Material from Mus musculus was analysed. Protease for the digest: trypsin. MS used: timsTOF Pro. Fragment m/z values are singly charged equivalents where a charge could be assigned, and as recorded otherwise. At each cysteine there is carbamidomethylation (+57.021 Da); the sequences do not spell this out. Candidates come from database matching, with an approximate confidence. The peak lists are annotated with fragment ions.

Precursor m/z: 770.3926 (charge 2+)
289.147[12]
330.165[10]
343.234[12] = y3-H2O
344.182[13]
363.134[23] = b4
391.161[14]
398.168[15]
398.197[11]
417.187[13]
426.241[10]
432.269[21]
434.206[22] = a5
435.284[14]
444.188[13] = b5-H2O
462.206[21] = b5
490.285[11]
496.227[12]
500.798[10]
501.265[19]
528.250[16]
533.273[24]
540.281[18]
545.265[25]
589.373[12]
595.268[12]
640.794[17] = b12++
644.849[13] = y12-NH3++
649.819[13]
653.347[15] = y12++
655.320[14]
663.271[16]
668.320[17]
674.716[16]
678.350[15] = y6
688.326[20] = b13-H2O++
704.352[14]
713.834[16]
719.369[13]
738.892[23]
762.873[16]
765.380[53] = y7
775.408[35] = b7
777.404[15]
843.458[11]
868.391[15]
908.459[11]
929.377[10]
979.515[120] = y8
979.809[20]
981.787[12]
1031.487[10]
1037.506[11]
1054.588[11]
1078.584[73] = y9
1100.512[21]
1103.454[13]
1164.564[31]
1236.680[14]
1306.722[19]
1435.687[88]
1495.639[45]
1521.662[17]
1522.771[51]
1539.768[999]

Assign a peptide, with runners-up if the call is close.
SM(ox)AGVVK(hib)SMDATLK
Confidence: 90%

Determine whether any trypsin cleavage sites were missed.
Zero.

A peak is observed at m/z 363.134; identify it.
What appears at m/z 363.134 is b4, namely the first 4 residues (SMAG), charge 1+.

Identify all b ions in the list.
b4, b5, b7 and b12.

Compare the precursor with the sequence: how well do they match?
The m/z should be 770.3915 in theory, so the error is +1.4 ppm.